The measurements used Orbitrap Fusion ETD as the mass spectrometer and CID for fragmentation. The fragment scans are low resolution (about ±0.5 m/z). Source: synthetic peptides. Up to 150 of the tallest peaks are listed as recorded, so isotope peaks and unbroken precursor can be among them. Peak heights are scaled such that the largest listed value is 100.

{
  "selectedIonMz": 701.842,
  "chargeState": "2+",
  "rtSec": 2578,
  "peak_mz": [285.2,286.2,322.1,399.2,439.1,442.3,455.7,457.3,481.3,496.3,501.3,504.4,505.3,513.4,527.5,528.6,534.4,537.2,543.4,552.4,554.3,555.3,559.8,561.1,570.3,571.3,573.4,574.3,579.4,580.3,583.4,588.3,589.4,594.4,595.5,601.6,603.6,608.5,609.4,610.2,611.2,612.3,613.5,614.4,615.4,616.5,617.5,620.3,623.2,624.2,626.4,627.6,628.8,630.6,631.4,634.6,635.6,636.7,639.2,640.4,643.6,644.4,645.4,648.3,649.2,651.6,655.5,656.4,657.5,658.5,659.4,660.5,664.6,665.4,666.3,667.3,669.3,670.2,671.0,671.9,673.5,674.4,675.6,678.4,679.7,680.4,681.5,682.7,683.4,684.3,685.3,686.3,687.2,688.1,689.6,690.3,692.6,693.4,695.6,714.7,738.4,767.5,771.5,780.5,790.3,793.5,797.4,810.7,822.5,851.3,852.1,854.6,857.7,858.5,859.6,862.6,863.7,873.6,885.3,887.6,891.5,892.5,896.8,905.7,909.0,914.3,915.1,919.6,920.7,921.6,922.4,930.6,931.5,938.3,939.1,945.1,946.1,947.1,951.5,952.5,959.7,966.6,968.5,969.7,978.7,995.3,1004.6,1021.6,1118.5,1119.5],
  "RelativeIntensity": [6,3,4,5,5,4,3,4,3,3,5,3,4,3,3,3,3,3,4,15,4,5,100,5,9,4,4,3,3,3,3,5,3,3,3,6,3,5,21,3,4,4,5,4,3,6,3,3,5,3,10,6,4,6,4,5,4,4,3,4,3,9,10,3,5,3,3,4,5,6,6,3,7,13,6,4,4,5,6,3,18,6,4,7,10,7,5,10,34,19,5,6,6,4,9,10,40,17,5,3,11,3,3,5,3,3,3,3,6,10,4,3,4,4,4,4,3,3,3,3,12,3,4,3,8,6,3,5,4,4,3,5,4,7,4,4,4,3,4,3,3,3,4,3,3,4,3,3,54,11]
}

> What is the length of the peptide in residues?
12 residues long.

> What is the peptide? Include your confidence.
GQVPGLLDWDM(ox)R, near certain, 99%

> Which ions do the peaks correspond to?
mz,ion
285.2,b3+
322.1,y2+
552.4,b6+
559.8,y9++
609.4,y10++
623.2,y4+
665.4,b7+
666.3,b7+ isotope
673.5,y11++
692.6,prec-H2O++
738.4,y5+
851.3,y6+
1118.5,y9+
1119.5,y9+ isotope

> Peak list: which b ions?
b3, b6 and b7.

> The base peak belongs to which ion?
m/z 559.8 represents y9++, namely the last 9 residues (PGLLDWDMR), charge 2+.

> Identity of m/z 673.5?
m/z 673.5 is assigned as y11++, that is, the last 11 residues (QVPGLLDWDMR), charge 2+.